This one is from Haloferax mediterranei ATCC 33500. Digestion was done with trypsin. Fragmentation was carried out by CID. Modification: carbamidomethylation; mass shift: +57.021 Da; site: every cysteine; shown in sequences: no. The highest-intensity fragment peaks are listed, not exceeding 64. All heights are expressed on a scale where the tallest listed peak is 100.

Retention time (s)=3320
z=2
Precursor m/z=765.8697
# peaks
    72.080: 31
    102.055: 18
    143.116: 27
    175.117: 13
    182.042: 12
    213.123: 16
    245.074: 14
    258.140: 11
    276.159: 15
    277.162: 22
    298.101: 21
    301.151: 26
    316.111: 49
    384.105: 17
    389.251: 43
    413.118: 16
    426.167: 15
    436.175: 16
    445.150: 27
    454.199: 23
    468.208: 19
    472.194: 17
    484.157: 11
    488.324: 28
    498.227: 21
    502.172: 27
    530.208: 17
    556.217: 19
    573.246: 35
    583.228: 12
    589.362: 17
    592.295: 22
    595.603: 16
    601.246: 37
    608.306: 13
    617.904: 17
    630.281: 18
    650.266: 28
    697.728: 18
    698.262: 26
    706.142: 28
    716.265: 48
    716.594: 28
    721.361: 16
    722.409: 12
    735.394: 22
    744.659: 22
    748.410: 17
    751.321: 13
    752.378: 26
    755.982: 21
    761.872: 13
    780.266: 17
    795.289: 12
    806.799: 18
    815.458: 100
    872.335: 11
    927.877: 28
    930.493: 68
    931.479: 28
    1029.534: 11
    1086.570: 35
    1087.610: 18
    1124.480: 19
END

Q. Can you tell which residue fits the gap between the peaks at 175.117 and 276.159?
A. For a gap of 101.042, the match is threonine (T), with residue mass 101.048.

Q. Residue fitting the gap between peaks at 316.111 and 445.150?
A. For a gap of 129.039, the match is glutamate (E), with residue mass 129.043.

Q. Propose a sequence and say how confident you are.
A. ADEEGVDPETVLTR
Certainty: confident, 99%

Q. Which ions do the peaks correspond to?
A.
175.12 → y1+
276.16 → y2+
389.25 → y3+
488.32 → y4+
589.36 → y5+
815.46 → y7+
930.49 → y8+
1029.53 → y9+
1086.57 → y10+
608.31 → y11++
316.11 → b3+
445.15 → b4+
502.17 → b5+
601.25 → b6+
716.27 → b7+
298.10 → b3-H2O+
484.16 → b5-H2O+
583.23 → b6-H2O+
698.26 → b7-H2O+
1124.48 → b11-H2O+
573.25 → a6+
245.07 → internal DE
72.08 → imm V
102.06 → imm E

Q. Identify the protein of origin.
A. CopG family transcriptional regulator (HFX_2647, I3R7W5), residues 21 to 34.

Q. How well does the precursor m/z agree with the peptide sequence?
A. +2.6 ppm, based on a calculated m/z of 765.8677.

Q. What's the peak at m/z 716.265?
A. The peak at m/z 716.265 is the ion b7+, which here means the first 7 residues (ADEEGVD), charge 1+.

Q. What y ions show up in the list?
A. y1, y2, y3, y4, y5, y7, y8, y9, y10 and y11.